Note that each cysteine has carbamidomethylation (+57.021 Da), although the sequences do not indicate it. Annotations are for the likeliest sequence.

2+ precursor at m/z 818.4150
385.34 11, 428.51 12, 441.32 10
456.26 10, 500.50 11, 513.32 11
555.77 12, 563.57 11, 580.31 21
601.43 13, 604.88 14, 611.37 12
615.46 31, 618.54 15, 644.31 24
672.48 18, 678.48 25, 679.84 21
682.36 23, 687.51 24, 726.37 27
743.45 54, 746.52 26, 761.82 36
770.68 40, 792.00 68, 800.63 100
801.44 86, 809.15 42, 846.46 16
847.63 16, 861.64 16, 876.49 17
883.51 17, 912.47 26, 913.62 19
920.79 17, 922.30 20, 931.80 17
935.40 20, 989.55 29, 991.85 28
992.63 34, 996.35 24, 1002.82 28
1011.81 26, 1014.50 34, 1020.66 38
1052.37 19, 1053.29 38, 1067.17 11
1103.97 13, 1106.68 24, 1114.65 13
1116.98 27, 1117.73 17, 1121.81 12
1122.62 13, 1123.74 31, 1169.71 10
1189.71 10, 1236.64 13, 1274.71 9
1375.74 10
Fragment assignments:
385.34 → y(3)
935.40 → y(8)
992.63 → y(9)
1123.74 → y(10)
1236.64 → y(11)
513.32 → b(5)
644.31 → b(6)
861.64 → b(8)
809.15 → precursor-H2O++
Candidates, best first:
1) AQSLIMGCYGIGISR[+10.0083] 0.55

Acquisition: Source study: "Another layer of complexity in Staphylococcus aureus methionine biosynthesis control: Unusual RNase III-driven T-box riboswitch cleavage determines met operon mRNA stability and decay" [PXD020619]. Material from Staphylococcus aureus subsp. aureus str. Newman was analysed. Sample conditions: strain: Newman; material: cells; medium: chemically defined medium without methionine; treatment: methionine addition after methionine deprivation; dose: 10 mM methionine. The peptides come from proteins digested with trypsin. Expect fragment mass errors of up to 0.5 m/z.